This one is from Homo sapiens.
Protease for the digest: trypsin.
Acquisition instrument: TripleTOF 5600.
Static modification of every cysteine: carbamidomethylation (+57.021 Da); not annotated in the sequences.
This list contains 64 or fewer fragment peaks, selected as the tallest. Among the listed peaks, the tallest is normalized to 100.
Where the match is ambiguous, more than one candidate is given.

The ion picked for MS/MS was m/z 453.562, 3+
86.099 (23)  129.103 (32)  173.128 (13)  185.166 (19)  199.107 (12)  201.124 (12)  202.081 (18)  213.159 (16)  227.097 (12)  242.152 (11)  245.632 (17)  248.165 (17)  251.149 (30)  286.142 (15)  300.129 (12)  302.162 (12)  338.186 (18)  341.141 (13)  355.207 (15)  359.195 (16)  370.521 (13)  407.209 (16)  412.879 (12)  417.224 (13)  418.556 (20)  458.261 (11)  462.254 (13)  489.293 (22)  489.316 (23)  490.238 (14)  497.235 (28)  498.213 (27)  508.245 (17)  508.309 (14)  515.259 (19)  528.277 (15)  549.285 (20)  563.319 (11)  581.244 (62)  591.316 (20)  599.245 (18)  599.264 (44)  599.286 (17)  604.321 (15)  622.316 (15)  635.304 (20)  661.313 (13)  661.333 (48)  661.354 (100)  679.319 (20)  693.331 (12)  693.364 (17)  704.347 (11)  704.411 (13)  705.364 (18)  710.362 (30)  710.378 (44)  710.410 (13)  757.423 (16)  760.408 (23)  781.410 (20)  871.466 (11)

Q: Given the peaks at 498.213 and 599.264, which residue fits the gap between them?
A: The peaks are 101.051 apart, matching threonine (T) with residue mass 101.048.

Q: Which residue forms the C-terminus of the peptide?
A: Lysine, written K.

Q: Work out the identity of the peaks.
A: 248.165 -> y2, 604.321 -> y5, 661.354 -> y6, 760.408 -> y7, 251.149 -> b2, 338.186 -> b3, 498.213 -> b4, 599.264 -> b5, 300.129 -> b5++, 129.103 -> y1-H2O, 359.195 -> y3-NH3, 581.244 -> b5-H2O, 286.142 -> int(GDL), 86.099 -> Imm-L/I

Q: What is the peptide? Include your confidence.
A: HLSCTVGDLQTK (99%)